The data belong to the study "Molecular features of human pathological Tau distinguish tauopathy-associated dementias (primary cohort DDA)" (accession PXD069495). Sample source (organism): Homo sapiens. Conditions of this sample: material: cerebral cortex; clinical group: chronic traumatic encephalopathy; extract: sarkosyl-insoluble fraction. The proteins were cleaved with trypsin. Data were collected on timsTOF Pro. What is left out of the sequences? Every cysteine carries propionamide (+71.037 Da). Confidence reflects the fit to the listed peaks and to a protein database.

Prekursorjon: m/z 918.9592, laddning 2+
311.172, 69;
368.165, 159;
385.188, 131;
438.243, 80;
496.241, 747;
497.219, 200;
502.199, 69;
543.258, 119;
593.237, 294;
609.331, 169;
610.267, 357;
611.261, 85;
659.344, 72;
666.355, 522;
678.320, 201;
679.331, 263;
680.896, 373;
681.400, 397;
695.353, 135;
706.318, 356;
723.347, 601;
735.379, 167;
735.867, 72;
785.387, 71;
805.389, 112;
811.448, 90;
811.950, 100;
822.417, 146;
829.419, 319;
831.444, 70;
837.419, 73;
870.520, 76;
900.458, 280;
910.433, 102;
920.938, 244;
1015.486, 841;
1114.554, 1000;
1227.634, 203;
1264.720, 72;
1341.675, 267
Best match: YGFQNIVDAYGIGTYR
Confidence: 0.99
Modifications: none
Matched intensity: 63%
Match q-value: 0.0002
Source protein: V-type proton ATPase 116 kDa subunit a 1 (ATP6V0A1, Q93050)
Taxon: Homo sapiens
Observed mass: 1835.904 Da
Termini: one end was not made by the enzyme
Stretches of unproven order: G2-F3, I12-R16
Marked peaks:
368.165  b3
593.237  b5-17
609.331  y5
610.267  b5
666.355  y6
695.353  a6
706.318  b6-17
723.347  b6
735.379  y13^2
805.389  b7-17
822.417  b7
829.419  y7
837.419  y15^2
900.458  y8
910.433  p-17^2
1015.486  y9
1114.554  y10
1227.634  y11
1341.675  y12